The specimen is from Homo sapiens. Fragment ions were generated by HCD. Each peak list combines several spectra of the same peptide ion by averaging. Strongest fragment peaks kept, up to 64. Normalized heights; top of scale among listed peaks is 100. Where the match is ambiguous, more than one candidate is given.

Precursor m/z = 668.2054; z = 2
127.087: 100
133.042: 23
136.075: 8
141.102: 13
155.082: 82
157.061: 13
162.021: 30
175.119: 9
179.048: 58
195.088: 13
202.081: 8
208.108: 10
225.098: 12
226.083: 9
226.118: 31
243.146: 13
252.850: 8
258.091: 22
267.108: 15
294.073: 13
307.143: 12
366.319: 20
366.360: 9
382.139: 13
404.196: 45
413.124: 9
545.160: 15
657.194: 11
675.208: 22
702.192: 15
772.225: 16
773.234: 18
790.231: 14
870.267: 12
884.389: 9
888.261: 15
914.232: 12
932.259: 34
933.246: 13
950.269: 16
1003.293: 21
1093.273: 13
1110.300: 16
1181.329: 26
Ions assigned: 127.087 a2 | 133.042 Imm-C(cam) | 155.082 b2 | 179.048 y1 | 208.108 b3-H2O | 226.118 b3 | 267.108 int HE | 294.073 y2 | 382.139 int DHE | 413.124 int C[Carbamidomethyl]DH | 657.194 y5-H2O | 675.208 y5 | 772.225 y6-H2O | 790.231 y6 | 932.259 y7-H2O | 950.269 y7 | 1110.300 y8 | 1181.329 y9
Suggested sequence: GPAC[Carbamidomethyl]C[Carbamidomethyl]DHEDDC[Carbamidomethyl]
Reliability: 99%
Molecular formula: C48H70N16O23S3; Cleavages seen: 7 of 10